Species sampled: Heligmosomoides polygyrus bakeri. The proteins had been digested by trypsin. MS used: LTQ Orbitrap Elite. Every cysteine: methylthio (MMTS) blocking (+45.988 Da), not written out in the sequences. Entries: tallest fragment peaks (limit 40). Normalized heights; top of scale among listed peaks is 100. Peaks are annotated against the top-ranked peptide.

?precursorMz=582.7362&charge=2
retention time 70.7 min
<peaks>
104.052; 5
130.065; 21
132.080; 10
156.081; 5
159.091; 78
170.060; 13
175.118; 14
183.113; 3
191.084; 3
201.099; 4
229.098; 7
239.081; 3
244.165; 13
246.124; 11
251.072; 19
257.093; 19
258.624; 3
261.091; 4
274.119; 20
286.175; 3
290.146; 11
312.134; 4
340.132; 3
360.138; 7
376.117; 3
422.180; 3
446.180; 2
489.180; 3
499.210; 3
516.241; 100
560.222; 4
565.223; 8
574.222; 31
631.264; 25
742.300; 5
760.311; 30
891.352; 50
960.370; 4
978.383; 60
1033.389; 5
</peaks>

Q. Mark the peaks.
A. y4+ at 516.24 | imm(W) at 159.09 | y8+ at 978.38 | y7+ at 891.35 | parent-NH3++ at 574.22 | y6+ at 760.31 | y5+ at 631.26 | b2+ at 274.12 | y1+ at 175.12 | a2+ at 246.12 | y2+ at 290.15 | imm(M) at 104.05 | y6-H2O+ at 742.30 | y8-H2O+ at 960.37 | int. ME at 261.09 | y4++ at 258.62 | y4-NH3+ at 499.21 | int. MED at 376.12 | y7++ at 446.18

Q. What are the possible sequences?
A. WSMEDPEDR
ID confidence: secure

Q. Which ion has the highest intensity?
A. m/z 516.241 corresponds to y4+, i.e. the last 4 residues (PEDR), charge 1+.

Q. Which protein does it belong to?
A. Secreted protein (HPBE_LOCUS10657, A0A183FRZ6), residues 54 to 62; the same sequence is also encoded elsewhere (other genes: 4).

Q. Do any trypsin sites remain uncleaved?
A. No, none.